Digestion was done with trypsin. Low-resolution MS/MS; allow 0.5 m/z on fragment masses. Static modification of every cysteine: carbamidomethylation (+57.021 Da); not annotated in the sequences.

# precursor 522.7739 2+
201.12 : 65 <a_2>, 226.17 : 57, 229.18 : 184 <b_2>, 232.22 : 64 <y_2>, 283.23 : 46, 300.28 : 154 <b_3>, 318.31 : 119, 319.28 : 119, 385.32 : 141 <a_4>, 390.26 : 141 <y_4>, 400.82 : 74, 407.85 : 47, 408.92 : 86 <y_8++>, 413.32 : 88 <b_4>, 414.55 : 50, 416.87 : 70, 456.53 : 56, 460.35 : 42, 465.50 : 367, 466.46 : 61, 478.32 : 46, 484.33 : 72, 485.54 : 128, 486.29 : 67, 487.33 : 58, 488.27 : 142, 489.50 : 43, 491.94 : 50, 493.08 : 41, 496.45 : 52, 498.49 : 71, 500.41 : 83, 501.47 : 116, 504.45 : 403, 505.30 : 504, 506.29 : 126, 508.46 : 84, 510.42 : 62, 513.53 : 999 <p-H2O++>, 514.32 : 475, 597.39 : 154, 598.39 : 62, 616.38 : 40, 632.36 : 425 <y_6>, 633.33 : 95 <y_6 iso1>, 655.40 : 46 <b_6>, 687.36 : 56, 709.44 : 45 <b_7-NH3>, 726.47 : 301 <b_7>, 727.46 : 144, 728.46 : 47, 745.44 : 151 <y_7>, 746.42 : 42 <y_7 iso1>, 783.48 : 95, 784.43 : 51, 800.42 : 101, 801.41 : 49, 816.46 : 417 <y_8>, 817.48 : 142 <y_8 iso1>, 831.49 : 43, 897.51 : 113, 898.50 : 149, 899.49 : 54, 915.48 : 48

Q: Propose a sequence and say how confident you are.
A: VEAINQASGR (confident)

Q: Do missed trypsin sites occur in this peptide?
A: None present.

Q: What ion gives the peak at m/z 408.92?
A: m/z 408.92 is y_8++: the last 8 residues (AINQASGR), charge 2+.

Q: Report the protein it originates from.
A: FAD-binding PCMH-type domain-containing protein (A0A8W8N626), residues 588 to 597; the same sequence is also encoded elsewhere (other genes: 1).

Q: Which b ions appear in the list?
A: b2, b3, b4, b6 and b7.